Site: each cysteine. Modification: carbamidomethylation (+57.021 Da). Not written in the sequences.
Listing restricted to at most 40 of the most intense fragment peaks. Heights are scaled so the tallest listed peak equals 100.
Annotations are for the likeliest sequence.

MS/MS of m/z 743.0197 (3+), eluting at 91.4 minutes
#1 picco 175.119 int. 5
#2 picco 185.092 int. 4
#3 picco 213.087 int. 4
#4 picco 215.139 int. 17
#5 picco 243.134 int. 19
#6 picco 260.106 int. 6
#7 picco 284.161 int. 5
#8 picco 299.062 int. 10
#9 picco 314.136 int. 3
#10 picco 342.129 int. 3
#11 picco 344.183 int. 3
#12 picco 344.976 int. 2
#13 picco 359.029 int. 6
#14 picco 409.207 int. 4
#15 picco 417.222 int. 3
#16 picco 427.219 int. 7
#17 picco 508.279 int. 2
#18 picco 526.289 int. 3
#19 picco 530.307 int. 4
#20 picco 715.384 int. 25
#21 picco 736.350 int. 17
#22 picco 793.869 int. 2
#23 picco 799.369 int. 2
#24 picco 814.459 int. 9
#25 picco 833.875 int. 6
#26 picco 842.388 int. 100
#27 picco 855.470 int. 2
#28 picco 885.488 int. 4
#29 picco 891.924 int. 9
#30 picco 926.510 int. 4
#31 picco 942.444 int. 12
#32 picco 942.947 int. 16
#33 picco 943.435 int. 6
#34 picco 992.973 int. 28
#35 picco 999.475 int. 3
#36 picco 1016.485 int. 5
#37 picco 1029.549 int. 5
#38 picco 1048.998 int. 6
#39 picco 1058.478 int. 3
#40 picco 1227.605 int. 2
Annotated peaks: 175.119 y1 +R, 417.222 y3 +NQ, 530.307 y4 +I, 715.384 y6 +GQ, 814.459 y7 +V, 885.488 y8 +A, 736.350 y13^2, 842.388 y15^2 +PD, 891.924 y16^2 +V, 942.444 y17^2 +T, 992.973 y18^2 +T, 243.134 b2 +LE, 344.183 b3 +T, 833.875 y15-NH3^2, 427.219 b4-H2O, 526.289 b5-H2O, 215.139 a2, 185.092 PD-CO internal, 213.087 PD internal, 942.947 y17^2+i
Candidate peptides:
1) LETTVPDEYQGAAVGQINQR and a potassium ion in place of a proton (+37.956 Da), position not fixed by the fragments (0.90)
Precursor neutral mass: 2226.037 Da

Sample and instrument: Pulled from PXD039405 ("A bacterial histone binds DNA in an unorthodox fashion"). Conditions of this sample: organism: Bdellovibrio bacteriovorus; material: cells; extract: whole cell extract; method: Q Exactive, HCD, 120 min gradient. For digestion, trypsin was used. The experiment used HCD for fragmentation.